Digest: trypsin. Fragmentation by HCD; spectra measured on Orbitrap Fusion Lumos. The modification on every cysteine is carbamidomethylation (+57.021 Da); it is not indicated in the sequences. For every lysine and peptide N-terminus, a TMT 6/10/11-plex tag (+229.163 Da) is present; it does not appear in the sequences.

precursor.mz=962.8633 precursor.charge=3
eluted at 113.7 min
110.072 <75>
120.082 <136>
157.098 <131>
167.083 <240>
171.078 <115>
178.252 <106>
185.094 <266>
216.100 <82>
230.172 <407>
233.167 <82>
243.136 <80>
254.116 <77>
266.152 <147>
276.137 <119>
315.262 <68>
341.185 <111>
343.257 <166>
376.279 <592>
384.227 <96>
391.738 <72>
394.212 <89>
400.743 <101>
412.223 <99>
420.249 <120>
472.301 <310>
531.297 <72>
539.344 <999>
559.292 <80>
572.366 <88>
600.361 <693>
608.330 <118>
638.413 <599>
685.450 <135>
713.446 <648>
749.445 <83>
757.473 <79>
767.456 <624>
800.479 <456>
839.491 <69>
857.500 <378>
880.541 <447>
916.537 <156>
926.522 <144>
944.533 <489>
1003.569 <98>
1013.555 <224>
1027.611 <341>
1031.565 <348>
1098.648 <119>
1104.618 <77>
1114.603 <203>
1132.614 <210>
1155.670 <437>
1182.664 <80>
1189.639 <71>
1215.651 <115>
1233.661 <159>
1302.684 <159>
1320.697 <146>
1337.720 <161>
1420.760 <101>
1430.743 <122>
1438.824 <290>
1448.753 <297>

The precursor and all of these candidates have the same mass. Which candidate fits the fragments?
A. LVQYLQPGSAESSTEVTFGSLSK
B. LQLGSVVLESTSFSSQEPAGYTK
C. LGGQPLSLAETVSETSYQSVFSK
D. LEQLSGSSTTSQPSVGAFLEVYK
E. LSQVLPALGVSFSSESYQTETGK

Answer D: LEQLSGSSTTSQPSVGAFLEVYK. The matched b and y ions number 2 for A, 2 for B, 3 for C, 22 for D and 2 for E.

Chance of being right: 99%
Assigned peaks:
376.279: y1
539.344: y2
638.413: y3
767.456: y4
384.227: y4^2
880.541: y5
1027.611: y6
1098.648: y7
1155.670: y8
1438.824: y11
343.257: b1
472.301: b2
600.361: b3
713.446: b4
800.479: b5
857.500: b6
944.533: b7
1031.565: b8
1132.614: b9
1233.661: b10
1320.697: b11
1448.753: b12
749.445: y4-18
839.491: b6-18
926.522: b7-18
1013.555: b8-18
1114.603: b9-18
1215.651: b10-18
1302.684: b11-18
1430.743: b12-18
315.262: a1
572.366: a3
685.450: a4
916.537: a7
1003.569: a8
1104.618: a9
1420.760: a12
157.098: int(VG)
167.083: int(PS-18)
185.094: int(PS)
216.100: int(SQ)
243.136: int(LE)
276.137: int(GAF)
341.185: int(PSVG)
412.223: int(QPSV)
559.292: int(PSVGAF)
120.082: immonium F
230.172: cleaved tag